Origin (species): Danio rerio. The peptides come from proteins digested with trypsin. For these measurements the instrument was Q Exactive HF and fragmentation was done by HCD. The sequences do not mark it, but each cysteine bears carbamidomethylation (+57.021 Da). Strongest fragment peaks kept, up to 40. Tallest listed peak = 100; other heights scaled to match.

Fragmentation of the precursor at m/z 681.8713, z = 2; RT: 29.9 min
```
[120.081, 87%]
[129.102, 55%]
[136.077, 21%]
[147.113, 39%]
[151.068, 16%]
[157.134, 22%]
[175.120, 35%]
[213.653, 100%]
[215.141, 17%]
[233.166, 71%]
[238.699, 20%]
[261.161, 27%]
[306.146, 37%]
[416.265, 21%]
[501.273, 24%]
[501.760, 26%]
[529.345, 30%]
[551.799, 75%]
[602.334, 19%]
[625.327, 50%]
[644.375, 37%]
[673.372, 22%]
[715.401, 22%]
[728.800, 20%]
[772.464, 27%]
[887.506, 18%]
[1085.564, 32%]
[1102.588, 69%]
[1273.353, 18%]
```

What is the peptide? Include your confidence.
IFTNDKDIIQR (confidence 0.99)

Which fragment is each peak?
imm(F): 120.08
y1: 175.12
a2: 233.17
b2: 261.16
y3: 416.27
y8 2+: 501.27
y4: 529.35
y9 2+: 551.80
y10 2+: 625.33
y5: 644.38
prec-NH3 2+: 673.37
y6: 772.46
y7: 887.51
y9-NH3: 1085.56
y9: 1102.59

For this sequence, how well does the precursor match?
The m/z calculates to 681.8724, so the error is -1.7 ppm.